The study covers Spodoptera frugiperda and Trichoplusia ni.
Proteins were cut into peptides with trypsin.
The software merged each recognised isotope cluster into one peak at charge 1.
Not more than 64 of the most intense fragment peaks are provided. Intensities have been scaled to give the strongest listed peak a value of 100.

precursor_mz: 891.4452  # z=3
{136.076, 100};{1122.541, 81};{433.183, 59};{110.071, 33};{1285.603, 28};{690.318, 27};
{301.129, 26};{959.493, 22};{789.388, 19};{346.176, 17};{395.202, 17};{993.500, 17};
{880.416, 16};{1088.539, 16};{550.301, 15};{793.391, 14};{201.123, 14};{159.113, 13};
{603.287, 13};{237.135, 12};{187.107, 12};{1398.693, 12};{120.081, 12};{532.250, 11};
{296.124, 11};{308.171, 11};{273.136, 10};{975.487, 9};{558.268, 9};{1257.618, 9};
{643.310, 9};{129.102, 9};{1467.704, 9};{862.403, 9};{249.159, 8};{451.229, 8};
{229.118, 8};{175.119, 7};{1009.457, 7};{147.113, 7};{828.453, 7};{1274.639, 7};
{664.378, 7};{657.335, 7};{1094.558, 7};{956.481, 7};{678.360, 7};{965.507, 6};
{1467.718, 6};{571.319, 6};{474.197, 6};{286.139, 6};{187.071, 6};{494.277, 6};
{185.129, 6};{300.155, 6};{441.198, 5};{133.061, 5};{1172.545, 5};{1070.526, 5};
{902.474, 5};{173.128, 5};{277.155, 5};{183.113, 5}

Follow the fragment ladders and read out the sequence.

Neutral precursor mass: 2671.314 Da, from m/z 891.4452 at charge 3+.

The y series goes from the C-terminus, and its starting value is water plus a proton (19.018):
y1 133.061: +114.043 = N
y2 296.124: +163.063 = Y
y3 433.183: +137.059 = H
y4 532.250: +99.067 = V
y5 603.287: +71.037 = A
y6 690.318: +87.031 = S
y7 789.388: +99.070 = V
y8 902.474: +113.086 = L/I
y9 959.493: +57.019 = G
y10 1088.539: +129.046 = E
y12 1274.639: +186.100 = maybe S + V; order not shown
Taking the last y ion from MH+ leaves 1397.68 = an open gap

Start at 1.007 (a proton) and follow the b series from the N-terminus:
b2 185.129: +184.122 = maybe A + L/I; order not shown
b4 451.229: +266.100 = maybe E + H; order not shown
b5 550.301: +99.072 = V
b 678.360: +128.059 = maybe Q, or A + G; order not shown
b 793.391: +115.031 = D
b 880.416: +87.025 = S
b 993.500: +113.084 = L/I
b 1122.541: +129.041 = E
b 1285.603: +163.062 = Y
b 1398.693: +113.090 = L/I

Putting the steps together: [gap 184.122][gap 266.100]V[gap 128.059]DSLEYL[gap 186.100]EGLVSAVHYN. This is not a full sequence. I and L are not distinguished.

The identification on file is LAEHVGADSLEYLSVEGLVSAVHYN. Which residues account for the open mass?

184.122 = LA (calculated 184.121)
266.100 = EH (calculated 266.102)
128.059 = GA (calculated 128.059)
186.100 = SV (calculated 186.100)
Peptide mass: 2671.313 Da (calculated).

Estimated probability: 0.99
Fragment ions: y1 133.061, y2 296.124, y3 433.183, y4 532.250, y5 603.287, y6 690.318, y7 789.388, y7²⁺ 395.202, y8 902.474, y9 959.493, y10 1088.539, y12 1274.639, b2 185.129, b4 451.229, b5 550.301, b7 678.360, b8 793.391, b9 880.416, b10 993.500, b11 1122.541, b12 1285.603, b12²⁺ 643.310, b13 1398.693, y10-H2O 1070.526, y12-NH3 1257.618, b9-H2O 862.403, b10-H2O 975.487, b14-H2O 1467.718, a10 965.507, internal SV-CO 159.113, internal SL-CO 173.128, internal SL-H2O 183.113, internal AD 187.071, internal SV 187.107, internal SL 201.123, internal VE 229.118, internal HV 237.135, internal YL-CO 249.159, internal HY-CO 273.136, internal YL 277.155, internal VEG 286.139, internal EGL 300.155, internal HY 301.129, internal AVH 308.171, imm(H) 110.071, imm(Y) 136.076